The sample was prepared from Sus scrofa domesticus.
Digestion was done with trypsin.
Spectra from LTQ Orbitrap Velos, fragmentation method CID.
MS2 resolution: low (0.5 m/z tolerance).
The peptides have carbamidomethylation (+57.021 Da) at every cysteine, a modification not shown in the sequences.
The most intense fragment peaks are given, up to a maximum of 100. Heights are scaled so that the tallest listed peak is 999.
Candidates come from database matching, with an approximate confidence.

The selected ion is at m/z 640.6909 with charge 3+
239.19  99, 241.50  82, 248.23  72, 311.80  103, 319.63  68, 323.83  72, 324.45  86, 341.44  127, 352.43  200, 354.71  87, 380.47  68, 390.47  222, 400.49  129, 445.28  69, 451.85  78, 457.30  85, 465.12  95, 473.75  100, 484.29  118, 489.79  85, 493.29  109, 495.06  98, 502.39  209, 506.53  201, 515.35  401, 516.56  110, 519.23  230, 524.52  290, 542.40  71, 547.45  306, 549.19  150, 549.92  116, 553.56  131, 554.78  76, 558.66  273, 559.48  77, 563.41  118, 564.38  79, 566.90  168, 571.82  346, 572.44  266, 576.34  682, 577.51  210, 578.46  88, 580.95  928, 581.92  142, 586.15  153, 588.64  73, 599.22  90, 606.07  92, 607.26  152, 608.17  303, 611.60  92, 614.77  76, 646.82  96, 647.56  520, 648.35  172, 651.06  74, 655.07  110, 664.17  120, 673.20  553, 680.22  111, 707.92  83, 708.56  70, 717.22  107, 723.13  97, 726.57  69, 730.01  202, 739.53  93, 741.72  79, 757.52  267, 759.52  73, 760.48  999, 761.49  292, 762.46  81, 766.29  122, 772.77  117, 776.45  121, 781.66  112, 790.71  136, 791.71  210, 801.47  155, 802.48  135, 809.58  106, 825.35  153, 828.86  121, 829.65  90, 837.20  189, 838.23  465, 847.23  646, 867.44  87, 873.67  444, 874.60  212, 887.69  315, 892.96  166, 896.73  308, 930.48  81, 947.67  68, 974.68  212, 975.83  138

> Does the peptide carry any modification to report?
No modification to report.

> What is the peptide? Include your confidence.
KVLEHTTHTLLAGEAATK
ID confidence: 99%

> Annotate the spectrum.
y2 (248.23), b3 (341.44), y4 (390.47), b9-H2O++ (515.35), y5 (519.23), b9++ (524.52), y6 (576.34), y6 M+1 (577.51), b10++ (580.95), y12++ or b5 (607.26), y7 (647.56), b12++ (673.20), b6 (708.56), y8 (760.48), y8 M+1 (761.49), b14++ (766.29), y15++ (790.71), b15++ (801.47), b7 (809.58), b16++ (837.20), y16++ (847.23), y9 (873.67), y9 M+1 (874.60), b17++ (887.69), y17++ (896.73), y10 (974.68), y10 M+1 (975.83)

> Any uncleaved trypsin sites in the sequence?
missed=1; after K1.

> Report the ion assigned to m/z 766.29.
The signal at m/z 766.29 is annotated b14++: the first 14 residues (KVLEHTTHTLLAGE), charge 2+.